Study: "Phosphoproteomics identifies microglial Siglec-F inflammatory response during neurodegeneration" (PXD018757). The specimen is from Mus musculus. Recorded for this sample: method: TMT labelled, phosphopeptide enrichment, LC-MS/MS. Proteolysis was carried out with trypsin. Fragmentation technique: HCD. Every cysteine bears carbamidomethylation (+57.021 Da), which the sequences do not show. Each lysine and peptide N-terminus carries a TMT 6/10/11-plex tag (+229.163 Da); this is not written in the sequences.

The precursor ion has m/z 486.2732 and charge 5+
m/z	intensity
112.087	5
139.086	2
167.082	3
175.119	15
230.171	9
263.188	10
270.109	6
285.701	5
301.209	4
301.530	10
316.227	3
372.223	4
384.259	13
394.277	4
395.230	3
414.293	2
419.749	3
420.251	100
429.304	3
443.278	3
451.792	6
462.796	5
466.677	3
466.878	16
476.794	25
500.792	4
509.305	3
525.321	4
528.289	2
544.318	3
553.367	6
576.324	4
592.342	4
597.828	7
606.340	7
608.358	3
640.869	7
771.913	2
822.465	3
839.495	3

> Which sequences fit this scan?
* ALRPGDLPPS(+79.97)PDDVKRR [almost certain, 99%]

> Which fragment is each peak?
420.251: b6++
476.794: b7++
175.119: y1
301.530: y5+++
263.188: y4+++
230.171: cleaved tag
640.869: y9-H3PO4++
451.792: y5++
270.109: PGD internal
553.367: b3-NH3
285.701: b3++
112.087: Imm-R-NH3
372.223: y7+++
525.321: b8++
500.792: y6-NH3++
592.342: y8-H3PO4++
301.209: b1
394.277: y4++
466.677: precursor-H3PO4^5
443.278: y5-NH3++
509.305: y6++
839.495: b6
822.465: b6-NH3
608.358: b10-H3PO4++
771.913: b13-H3PO4++
414.293: b2